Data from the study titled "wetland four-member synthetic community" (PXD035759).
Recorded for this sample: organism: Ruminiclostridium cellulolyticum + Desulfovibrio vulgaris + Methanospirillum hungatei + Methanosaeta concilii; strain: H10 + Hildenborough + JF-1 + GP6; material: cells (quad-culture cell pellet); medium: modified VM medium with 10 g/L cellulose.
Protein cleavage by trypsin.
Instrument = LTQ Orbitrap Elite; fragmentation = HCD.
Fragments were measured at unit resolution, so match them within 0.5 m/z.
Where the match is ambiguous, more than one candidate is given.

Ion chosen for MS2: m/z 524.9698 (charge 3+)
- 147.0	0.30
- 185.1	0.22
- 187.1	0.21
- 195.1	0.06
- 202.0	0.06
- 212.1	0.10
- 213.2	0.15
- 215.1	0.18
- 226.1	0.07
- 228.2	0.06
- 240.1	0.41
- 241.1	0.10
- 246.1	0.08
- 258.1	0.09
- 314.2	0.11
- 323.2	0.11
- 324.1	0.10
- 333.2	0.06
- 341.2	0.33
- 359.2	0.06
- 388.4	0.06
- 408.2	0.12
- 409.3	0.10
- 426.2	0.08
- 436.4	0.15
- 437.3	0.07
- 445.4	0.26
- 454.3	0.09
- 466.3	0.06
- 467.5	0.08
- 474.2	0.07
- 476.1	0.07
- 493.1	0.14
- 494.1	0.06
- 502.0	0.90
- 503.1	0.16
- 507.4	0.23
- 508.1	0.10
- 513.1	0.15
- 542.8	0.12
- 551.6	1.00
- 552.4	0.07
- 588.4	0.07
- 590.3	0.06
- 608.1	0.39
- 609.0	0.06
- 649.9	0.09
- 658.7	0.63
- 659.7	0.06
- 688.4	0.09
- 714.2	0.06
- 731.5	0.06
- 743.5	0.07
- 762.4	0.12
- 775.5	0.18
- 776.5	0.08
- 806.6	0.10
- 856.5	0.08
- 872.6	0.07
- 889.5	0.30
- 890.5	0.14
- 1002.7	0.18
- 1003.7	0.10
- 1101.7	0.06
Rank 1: EQTLVLNSSNKLVK (99%)
Modifications: none
Error: -0.4 ppm
Bond coverage: 8 of 13
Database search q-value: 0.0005
What each peak is: {"y1": 147.0, "y2-H2O": 228.2, "b2-H2O": 240.1, "y2": 246.1, "b2": 258.1, "y3-H2O or b3-H2O": 341.2, "y7++": 388.4, "y8-H2O++": 436.4, "y8++": 445.4, "b4-H2O": 454.3, "y9++": 502.0, "y10++": 551.6, "y11++ or b11++": 608.1, "y12++": 658.7, "y6": 688.4, "y7": 775.5, "y7 isotope": 776.5, "y8-NH3": 872.6, "y8": 889.5, "y8 isotope": 890.5, "y9": 1002.7, "y9 isotope": 1003.7, "y10": 1101.7}